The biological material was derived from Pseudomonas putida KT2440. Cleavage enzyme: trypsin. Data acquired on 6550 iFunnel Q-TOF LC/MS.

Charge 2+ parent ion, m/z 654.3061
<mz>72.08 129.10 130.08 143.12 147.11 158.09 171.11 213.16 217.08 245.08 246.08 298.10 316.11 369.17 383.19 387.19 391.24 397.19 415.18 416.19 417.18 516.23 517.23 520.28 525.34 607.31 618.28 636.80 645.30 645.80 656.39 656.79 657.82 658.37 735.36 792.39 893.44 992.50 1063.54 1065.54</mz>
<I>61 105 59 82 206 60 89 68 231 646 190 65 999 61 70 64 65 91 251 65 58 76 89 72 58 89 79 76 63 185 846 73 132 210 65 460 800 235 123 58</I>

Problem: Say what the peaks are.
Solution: Imm-V 72.08; y(1)-H2O 129.10; y(1) 147.11; a(2) 217.08; b(3)-H2O 298.10; b(3) 316.11; y(3) 391.24; b(4) 415.18; b(5) 516.23; y(4) 520.28; y(5) 607.31; precursor-H2O++ 645.30; precursor-NH3++ 645.80; y(6) 735.36; y(7) 792.39; y(8) 893.44; y(9) 992.50; y(10) 1063.54

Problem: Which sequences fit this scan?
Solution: DEAVTGQSEMLK
Estimated probability: 0.99